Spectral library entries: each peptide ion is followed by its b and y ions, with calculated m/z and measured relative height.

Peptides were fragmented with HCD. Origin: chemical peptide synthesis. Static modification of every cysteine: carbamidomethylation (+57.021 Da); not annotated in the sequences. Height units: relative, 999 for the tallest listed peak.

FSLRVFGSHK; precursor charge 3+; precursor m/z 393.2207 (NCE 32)
147.113 290 y1
235.108 70 b2
252.650 40 b4^2
284.172 140 y2
371.204 50 y3
415.735 30 y7^2
428.225 110 y4
472.277 270 y8^2
504.293 80 b4
515.793 999 y9^2
603.361 80 b5
674.362 50 y6
894.483 20 b8

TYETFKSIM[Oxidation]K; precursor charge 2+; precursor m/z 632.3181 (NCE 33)
147.113 230 y1
265.118 999 b2
294.148 360 y2
394.161 280 b3
407.232 110 y3
435.741 110 y7^2
494.264 400 y4
500.263 180 y8^2
581.794 200 y9^2
622.359 270 y5
642.277 20 b5
769.428 330 y6
857.404 80 b7
870.475 500 y7
970.488 30 b8
999.518 579 y8
1162.581 30 y9

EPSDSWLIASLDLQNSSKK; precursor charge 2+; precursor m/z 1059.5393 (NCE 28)
362.240 42 y3
449.272 83 y4
516.194 42 b5
563.315 125 y5
691.373 83 y6
702.273 125 b6
801.946 83 y14^2
804.457 250 y7
815.357 291 b7
845.462 208 y15^2
902.976 42 y16^2
919.484 291 y8
928.441 250 b8
946.492 83 y17^2
995.018 208 y18^2
999.478 125 b9
1032.568 166 y9
1119.600 583 y10
1190.638 999 y11
1199.594 83 b11
1303.722 624 y12
1416.806 333 y13

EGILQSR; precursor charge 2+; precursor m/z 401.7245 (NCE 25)
175.119 60 y1
187.071 100 b2
252.150 180 y4^2
262.151 559 y2
300.155 60 b3
308.692 40 y5^2
390.210 999 y3
503.294 949 y4
616.378 110 y5
673.399 90 y6